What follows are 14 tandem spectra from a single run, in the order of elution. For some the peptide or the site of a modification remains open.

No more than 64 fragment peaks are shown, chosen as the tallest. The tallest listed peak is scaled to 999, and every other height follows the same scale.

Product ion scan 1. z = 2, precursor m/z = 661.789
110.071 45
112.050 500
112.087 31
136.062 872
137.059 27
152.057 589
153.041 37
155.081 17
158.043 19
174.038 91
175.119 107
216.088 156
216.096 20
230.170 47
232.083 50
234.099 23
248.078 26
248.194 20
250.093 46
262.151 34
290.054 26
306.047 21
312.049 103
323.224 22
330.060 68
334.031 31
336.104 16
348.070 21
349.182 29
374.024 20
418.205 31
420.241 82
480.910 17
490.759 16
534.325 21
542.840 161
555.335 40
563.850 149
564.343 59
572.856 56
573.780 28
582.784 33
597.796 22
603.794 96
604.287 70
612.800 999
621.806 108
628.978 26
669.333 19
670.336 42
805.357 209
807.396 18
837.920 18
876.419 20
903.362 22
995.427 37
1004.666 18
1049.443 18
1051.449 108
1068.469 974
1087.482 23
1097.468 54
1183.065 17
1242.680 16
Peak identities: prec-H3PO4²⁺ at 612.800; y7-H3PO4 at 805.357; y1 at 175.119; b1 at 420.241; immonium H at 110.071; b3 at 670.336; y2 at 262.151; y4-H3PO4 at 418.205; immonium R-NH3 at 112.087; y3 at 349.182; b5-H3PO4 at 876.419; b4 at 807.396
Candidate: (tmtpro)-DYSHS(ph)SSR (prob. 95%)
Matched intensity: 24%; Neutral mass: 1321.563 Da

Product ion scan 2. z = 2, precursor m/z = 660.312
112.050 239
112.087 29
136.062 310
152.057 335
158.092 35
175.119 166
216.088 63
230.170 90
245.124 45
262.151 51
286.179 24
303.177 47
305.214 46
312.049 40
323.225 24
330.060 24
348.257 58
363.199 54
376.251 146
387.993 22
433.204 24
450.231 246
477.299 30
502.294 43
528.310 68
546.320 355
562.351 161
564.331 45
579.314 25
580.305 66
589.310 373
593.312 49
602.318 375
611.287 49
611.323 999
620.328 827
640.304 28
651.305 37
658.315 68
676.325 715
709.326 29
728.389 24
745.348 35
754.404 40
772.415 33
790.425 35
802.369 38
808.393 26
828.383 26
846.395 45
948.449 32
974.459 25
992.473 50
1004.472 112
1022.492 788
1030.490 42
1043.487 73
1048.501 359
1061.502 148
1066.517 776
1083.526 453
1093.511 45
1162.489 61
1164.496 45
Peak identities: prec-H3PO4²⁺ at 611.323; y6 at 676.325; b3-H3PO4 at 546.320; y4 at 450.231; y1 at 175.119; b1 at 376.251; y6-H2O at 658.315; a1 at 348.257; y3 at 363.199; y2 at 262.151; tag ion at 305.214; y8-H3PO4 at 846.395; y2-NH3 at 245.124; prec-H2O²⁺ at 651.305; y7-H3PO4 at 745.348; y1-NH3 at 158.092; b5-H3PO4 at 772.415; b2 at 477.299; immonium R-NH3 at 112.087; y4-NH3 at 433.204
Candidate: (tmtpro)-ATS(ph)PESTSR (prob. 99%)
Matched intensity: 33%; Source protein: Formin-binding protein 4 (Fnbp4, Q6ZQ03); Neutral mass: 1318.609 Da

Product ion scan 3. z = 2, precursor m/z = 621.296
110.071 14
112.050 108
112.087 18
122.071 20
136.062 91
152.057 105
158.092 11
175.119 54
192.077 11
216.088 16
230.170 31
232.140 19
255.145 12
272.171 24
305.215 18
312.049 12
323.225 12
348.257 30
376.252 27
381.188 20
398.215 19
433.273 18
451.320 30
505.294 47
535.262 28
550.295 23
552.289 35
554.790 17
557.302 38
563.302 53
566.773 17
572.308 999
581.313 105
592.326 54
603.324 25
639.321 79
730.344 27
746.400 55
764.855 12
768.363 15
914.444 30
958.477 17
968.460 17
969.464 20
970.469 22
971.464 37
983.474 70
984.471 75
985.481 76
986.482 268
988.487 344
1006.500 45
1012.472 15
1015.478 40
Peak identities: prec-H3PO4²⁺ at 572.308; y7-H3PO4 at 639.321; b5 at 746.400; b3 at 592.326; y1 at 175.119; b2 at 505.294; y6-H3PO4 at 552.289; a1 at 348.257; b1 at 376.252; y4-H3PO4 at 398.215; immonium R-NH3 at 112.087; tag ion at 305.215; y8-H3PO4 at 768.363; y1-NH3 at 158.092
Candidate: (tmtpro)-AESPGPGS(ph)R (prob. 99%)
Matched intensity: 43%; Source protein: E3 ubiquitin-protein ligase MYCBP2 (Mycbp2, Q7TPH6); Neutral mass: 1240.577 Da

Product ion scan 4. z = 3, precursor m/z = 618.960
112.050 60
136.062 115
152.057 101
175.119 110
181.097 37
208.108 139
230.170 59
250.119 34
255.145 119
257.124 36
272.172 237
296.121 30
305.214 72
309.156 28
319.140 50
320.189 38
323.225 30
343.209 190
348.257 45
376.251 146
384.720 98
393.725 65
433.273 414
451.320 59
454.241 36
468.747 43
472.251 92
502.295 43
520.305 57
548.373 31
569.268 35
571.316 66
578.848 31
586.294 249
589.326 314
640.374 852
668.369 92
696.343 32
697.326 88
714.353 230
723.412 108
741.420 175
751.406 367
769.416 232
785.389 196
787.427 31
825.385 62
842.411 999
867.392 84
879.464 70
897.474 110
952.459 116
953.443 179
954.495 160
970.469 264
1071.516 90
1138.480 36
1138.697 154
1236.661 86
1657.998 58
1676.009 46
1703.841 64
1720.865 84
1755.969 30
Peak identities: y8 at 842.411; b2 at 433.273; b4-H3PO4 at 589.326; y9 at 970.469; y5 at 586.294; y2 at 272.172; y6 at 714.353; y7 at 785.389; y3 at 343.209; y9-NH3 at 953.443; b1 at 376.251; y2-NH3 at 255.145; y9-H2O at 952.459; y1 at 175.119; y4 at 472.251; y10 at 1071.516; y6-NH3 at 697.326; b6-H2O at 867.392; tag ion at 305.214; y8-NH3 at 825.385; b3 at 520.305; a1 at 348.257; b3-H2O at 502.295; internal QGA at 257.124; y4-H2O at 454.241; y5-NH3 at 569.268; y6-H2O at 696.343; b6-H3PO4 at 787.427
Candidate: (tmtpro)-AGSS(ph)PTQGAQNEAPR (prob. 98%)
Matched intensity: 54%; Source protein: Transcription factor 20 (Tcf20, Q9EPQ8); Neutral mass: 1853.858 Da

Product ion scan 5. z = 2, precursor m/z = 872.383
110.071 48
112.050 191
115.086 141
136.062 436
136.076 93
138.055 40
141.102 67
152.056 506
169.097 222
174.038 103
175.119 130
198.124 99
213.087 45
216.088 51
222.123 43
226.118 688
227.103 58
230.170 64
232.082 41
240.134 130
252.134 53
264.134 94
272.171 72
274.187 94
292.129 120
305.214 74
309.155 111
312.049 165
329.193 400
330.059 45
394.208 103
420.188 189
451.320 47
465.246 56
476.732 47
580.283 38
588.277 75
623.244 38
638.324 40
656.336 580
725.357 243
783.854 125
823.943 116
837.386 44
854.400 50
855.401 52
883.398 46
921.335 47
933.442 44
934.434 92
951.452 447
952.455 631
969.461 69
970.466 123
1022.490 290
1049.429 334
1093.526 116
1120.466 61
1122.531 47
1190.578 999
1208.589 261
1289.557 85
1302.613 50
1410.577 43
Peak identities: y12-H3PO4 at 1190.578; y6 at 656.336; y9-H3PO4 at 951.452; y3 at 329.193; y9 at 1049.429; y10-H3PO4 at 1022.490; y7-H3PO4 at 725.357; internal PAA at 240.134; y1 at 175.119; y11-H3PO4 at 1093.526; internal PQPA at 394.208; y2 at 272.171; y10 at 1120.466; internal PQPAA at 465.246; y8-H3PO4 M+1 at 855.401; y8-H3PO4 at 854.400; b2-H2O at 213.087; y6-H2O at 638.324
Candidate: (ac)-STPQPAAPES(ph)PTEGPR (prob. 99%)
Matched intensity: 41%; Source protein: LBH domain containing 2 (Lbhd2, G3UW55); Neutral mass: 1742.751 Da

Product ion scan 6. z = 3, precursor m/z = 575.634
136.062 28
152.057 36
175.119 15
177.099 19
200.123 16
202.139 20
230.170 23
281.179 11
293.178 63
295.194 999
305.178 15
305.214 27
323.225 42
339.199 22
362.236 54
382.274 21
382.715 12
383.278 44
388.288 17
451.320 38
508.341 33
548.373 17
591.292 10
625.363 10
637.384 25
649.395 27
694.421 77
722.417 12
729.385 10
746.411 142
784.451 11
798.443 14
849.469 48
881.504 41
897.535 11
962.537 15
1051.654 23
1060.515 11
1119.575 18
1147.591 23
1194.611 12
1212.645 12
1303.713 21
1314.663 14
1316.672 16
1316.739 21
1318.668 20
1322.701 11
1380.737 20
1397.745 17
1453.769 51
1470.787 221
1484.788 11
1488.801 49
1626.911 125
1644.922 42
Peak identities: b4-H3PO4 at 746.411; y5 at 881.504; y1 at 451.320; y2 at 508.341; tag ion at 305.214; a3 at 649.395; y3 at 637.384; b3²⁺ at 339.199; b7-H3PO4 at 1119.575; y4 at 784.451
Candidate: (tmtpro)-RSES(ph)PFEGK(tmtpro) (prob. 90%)
Matched intensity: 14%; Source protein: Microtubule-associated protein 1B (Map1b, P14873); Neutral mass: 1723.880 Da

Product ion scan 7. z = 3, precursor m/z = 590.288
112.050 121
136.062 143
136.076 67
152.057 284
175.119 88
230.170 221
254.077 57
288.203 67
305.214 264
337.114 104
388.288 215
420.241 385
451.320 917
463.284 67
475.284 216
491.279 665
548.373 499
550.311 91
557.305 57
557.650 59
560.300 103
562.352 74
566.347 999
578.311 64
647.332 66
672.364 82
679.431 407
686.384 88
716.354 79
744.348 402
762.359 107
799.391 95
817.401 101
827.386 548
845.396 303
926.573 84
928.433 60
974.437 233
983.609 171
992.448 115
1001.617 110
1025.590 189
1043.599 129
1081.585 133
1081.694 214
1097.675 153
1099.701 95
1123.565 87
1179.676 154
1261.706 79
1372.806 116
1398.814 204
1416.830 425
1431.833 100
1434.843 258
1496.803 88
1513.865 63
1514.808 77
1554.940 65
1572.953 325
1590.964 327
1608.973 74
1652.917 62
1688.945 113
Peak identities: y2 at 566.347; y1 at 451.320; b2 at 491.279; y3 at 679.431; b1 at 420.241; tag ion at 305.214; b7-H3PO4 at 992.448; b5-H3PO4 at 762.359; b3-H2O at 560.300; a3 at 550.311; a2 at 463.284; b4-H3PO4 at 647.332; b3 at 578.311
Candidate: (tmtpro)-DASS(ph)DTELDK(tmtpro) (prob. 75%); or (tmtpro)-DASSDT(ph)ELDK(tmtpro) (prob. 20%)
Source protein: Zinc finger protein ZFPM2 (Zfpm2, Q8CCH7); Neutral mass: 1767.842 Da

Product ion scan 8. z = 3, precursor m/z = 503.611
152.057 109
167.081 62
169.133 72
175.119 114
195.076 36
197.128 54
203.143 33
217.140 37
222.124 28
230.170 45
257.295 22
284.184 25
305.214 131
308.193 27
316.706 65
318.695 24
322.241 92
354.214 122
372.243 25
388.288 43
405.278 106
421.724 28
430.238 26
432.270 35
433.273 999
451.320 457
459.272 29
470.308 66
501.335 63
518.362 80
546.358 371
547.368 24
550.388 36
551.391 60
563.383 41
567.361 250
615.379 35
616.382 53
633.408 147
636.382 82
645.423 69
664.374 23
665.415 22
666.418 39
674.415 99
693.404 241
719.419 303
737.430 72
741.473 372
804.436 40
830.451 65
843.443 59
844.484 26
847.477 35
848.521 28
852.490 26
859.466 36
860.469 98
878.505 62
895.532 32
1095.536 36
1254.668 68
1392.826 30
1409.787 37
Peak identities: b1 at 433.273; b2 at 546.358; y5 at 567.361; tag ion at 305.214; y3-NH3 at 354.214; y1 at 175.119; a1 at 405.278; b3 at 674.415; y6-H3PO4 at 636.382; a2 at 518.362; internal PV-CO at 169.133; y7-H3PO4 at 737.430; y4 at 470.308; internal PV at 197.128; b5-H3PO4 at 844.484; y5²⁺ at 284.184; y6-H3PO4²⁺ at 318.695
Candidate: (tmtpro)-QIQTS(ph)PVPVR (prob. 95%)
Matched intensity: 44%; Neutral mass: 1507.811 Da

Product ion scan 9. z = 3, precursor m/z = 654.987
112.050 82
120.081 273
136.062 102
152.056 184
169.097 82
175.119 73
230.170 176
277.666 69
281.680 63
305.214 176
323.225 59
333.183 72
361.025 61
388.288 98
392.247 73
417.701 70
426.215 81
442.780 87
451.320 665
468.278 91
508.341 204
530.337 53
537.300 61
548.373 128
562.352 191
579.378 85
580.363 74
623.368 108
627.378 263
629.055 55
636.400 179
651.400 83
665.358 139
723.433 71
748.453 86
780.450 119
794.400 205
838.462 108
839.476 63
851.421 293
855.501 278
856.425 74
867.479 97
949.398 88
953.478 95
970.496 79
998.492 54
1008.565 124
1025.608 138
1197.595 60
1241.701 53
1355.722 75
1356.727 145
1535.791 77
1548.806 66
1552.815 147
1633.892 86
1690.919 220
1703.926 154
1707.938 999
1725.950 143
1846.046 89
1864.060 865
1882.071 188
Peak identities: y1 at 451.320; b5-H3PO4 at 851.421; immonium F at 120.081; b4-H3PO4 at 794.400; y2-NH3 at 562.352; y3 at 636.400; tag ion at 305.214; b3-H3PO4 at 665.358; y5 at 780.450; y6 at 867.479; b1 at 468.278; b5 at 949.398; y2 at 579.378; y4 at 723.433; y2-NH3²⁺ at 281.680; b2-H3PO4 at 537.300; b6-H3PO4 at 998.492
Candidate: (tmtpro)-YS(ph)QEGFSGSGQK(tmtpro) (prob. 99%)
Matched intensity: 30%; Neutral mass: 1961.939 Da

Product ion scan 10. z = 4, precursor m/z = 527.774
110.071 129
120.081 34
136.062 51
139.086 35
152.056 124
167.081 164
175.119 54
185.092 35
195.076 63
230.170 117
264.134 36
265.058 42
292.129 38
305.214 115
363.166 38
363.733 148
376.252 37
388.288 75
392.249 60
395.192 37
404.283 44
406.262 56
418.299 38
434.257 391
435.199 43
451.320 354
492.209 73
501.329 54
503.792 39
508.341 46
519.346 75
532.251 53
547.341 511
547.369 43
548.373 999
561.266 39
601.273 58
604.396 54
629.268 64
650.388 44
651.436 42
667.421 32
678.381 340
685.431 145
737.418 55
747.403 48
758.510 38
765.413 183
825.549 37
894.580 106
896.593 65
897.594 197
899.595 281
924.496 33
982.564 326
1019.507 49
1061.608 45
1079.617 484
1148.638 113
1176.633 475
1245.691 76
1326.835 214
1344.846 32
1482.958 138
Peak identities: y2 at 548.373; b2 at 547.341; y7 at 1079.617; b1 at 434.257; y1 at 451.320; b3 at 678.381; y6 at 982.564; b4 at 765.413; internal SP-H2O at 167.081; y3 at 685.431; immonium H at 110.071; tag ion at 305.214; y8-H3PO4 at 1148.638; y9-H3PO4 at 1245.691; a2 at 519.346; a1 at 406.262; a4 at 737.418; internal PPAEH at 532.251; b4-H2O at 747.403; y7-H2O at 1061.608; a3 at 650.388; internal PAEH at 435.199; internal PS(ph) at 265.058; internal PPAE at 395.192; internal SP at 185.092; y3-H2O at 667.421
Candidate: (tmtpro)-ELMSPS(ph)PPAEHPK(tmtpro) (prob. 99%)
Matched intensity: 61%; Source protein: Proline and serine-rich protein 2 (Proser2, Q8C5R2); Neutral mass: 2107.067 Da

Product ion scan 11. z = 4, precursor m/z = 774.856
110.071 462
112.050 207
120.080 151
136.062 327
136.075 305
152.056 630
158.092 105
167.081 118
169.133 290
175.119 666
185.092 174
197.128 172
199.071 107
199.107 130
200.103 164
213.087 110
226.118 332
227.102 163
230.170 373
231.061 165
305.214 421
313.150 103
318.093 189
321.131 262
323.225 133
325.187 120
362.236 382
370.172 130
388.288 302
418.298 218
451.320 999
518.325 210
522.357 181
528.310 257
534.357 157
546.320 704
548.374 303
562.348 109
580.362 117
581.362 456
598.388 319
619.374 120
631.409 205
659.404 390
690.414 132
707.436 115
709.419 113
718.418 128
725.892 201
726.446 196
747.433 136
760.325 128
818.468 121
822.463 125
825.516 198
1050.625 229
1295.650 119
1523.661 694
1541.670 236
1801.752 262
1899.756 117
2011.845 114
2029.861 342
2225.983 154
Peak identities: b3 at 546.320; y13-H3PO4 at 1523.661; y1 at 175.119; immonium H at 110.071; tag ion at 305.214; b4 at 659.404; b1 at 362.236; y17-H3PO4 at 2029.861; immonium Y at 136.075; y15-H3PO4 at 1801.752; b3-H2O at 528.310; a3 at 518.325; a4 at 631.409; y19-H3PO4 at 2225.983; y6 at 760.325; internal LNP at 325.187; y1-NH3 at 158.092
Candidate: (tmtpro)-GPSLNPVLDYDHGS(ph)RSQESGYYDR (prob. 40%); or (tmtpro)-GPSLNPVLDYDHGSRS(ph)QESGYYDR (prob. 35%); or (tmtpro)-GPSLNPVLDY(ph)DHGSRSQESGYYDR (prob. 10%)
Neutral mass: 3095.395 Da

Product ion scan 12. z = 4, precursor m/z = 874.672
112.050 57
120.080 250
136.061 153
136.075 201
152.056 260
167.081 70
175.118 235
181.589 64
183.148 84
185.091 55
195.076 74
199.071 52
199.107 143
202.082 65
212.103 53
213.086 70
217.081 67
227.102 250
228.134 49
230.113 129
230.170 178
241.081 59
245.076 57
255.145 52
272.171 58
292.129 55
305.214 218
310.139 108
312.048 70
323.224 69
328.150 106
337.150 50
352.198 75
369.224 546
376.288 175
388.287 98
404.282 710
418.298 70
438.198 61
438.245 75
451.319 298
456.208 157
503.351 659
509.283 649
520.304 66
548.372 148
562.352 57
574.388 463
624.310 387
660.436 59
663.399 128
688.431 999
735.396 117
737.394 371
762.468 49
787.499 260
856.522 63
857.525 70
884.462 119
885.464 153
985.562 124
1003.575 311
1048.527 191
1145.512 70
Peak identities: b4 at 688.431; b1 at 404.282; b2 at 503.351; y5-H3PO4 at 509.283; y3 at 369.224; b3 at 574.388; y6-H3PO4 at 624.310; y7-H3PO4 at 737.394; b7 at 1003.575; b5 at 787.499; immonium F at 120.080; internal EP at 227.102; y1 at 175.118; tag ion at 305.214; immonium Y at 136.075; a1 at 376.288; internal PETQ at 456.208; internal EP-CO at 199.107; internal TQ at 230.113; b7-H2O at 985.562; y8-H3PO4 at 884.462; internal PET-H2O at 310.139; internal PET at 328.150; y3-NH3 at 352.198; y4-H3PO4 at 438.245; y9 at 1145.512; internal SE at 217.081; internal NS at 202.082; b6-H2O at 856.522; a4 at 660.436; y2 at 272.171; internal QY at 292.129; internal TQ-H2O at 212.103; y2-NH3 at 255.145; internal SE-H2O at 199.071; internal LN at 228.134
Candidate: (tmtpro)-VVANVSEPETQYSVLNSNDYFIDAS(ph)PPR (prob. 99%)
Matched intensity: 74%; Source protein: Lysine-rich nucleolar protein 1 (Knop1, Q9Z2Q2); Neutral mass: 3494.659 Da

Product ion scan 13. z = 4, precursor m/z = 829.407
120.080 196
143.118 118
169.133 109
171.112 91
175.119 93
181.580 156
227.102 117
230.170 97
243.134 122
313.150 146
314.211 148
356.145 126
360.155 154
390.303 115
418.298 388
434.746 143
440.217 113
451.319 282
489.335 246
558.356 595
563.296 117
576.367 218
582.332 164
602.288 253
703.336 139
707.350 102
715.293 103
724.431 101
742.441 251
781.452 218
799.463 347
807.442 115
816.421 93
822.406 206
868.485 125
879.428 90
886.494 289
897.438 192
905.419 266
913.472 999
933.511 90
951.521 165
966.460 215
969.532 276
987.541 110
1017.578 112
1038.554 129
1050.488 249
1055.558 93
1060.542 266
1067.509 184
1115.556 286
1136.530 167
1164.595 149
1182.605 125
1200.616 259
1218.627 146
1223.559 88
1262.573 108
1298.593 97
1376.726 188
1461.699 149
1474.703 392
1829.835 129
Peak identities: y8 at 913.472; b10 at 1474.703; b7 at 1115.556; b5 at 905.419; y9 at 1060.542; y5 at 602.288; immonium F at 120.080; b10-H3PO4 at 1376.726; b3-H3PO4 at 582.332; internal PFD at 360.155; b23-NH3²⁺ at 1461.699; internal PSQ at 313.150; y6 at 703.336; b13 at 1829.835; internal PEE at 356.145; b5-H3PO4 at 807.442; b7-H3PO4 at 1017.578; internal PFDPEE at 715.293; y7 at 816.421; y1 at 175.119
Candidate: (tmtpro)-AHS(ph)PQPLPFDPEEPSQLFPLTPENSR (prob. 90%)
Matched intensity: 36%; Source protein: Connector enhancer of kinase suppressor of Ras 1 (Cnksr1, A2A9K7); Neutral mass: 3313.599 Da

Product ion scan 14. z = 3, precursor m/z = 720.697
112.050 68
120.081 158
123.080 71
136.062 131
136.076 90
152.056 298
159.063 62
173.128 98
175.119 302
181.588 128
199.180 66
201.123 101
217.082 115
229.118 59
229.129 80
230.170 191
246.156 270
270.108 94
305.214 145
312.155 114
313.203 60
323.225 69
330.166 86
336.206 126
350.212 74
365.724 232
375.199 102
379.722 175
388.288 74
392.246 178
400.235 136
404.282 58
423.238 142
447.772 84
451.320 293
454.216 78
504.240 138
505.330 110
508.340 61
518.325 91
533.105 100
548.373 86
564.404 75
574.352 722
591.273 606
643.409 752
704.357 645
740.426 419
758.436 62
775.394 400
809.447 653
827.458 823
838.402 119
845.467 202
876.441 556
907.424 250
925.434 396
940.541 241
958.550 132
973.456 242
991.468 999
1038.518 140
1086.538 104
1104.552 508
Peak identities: y9 at 991.468; b3-H3PO4 at 574.352; y6 at 704.357; y5 at 591.273; y8 at 876.441; y10 at 1104.552; y7 at 775.394; b6-H2O at 925.434; y1 at 175.119; y2 at 246.156; y9-H2O at 973.456; b6-H3PO4 at 845.467; b1 at 392.246; tag ion at 305.214; b7-H2O at 1038.518; y4 at 504.240; b7-H3PO4 at 958.550; b5-H2O at 838.402; internal DT at 217.082; internal LDT-H2O at 312.155; b2 at 505.330; y10-H2O at 1086.538; y3 at 375.199; internal SL at 201.123; internal SL-CO at 173.128; internal LDT at 330.166; y2-NH3 at 229.129; b5-H3PO4 at 758.436; internal LD at 229.118
Candidate: (tmtpro)-SIS(ph)PSSLLDTAISEEAR (prob. 99%)
Matched intensity: 54%; Source protein: Serine/threonine-protein kinase SIK1 (Sik1, Q60670); Neutral mass: 2159.069 Da

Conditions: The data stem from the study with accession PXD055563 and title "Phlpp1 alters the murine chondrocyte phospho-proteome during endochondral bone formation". In terms of species, the sample is from Mus musculus. Experimental condition: material: chondrocytes; extract: phosphopeptide enriched (Fe-NTA); fraction: 06. Enzymatic digestion was performed using trypsin. The measurements were made on Orbitrap Fusion Lumos.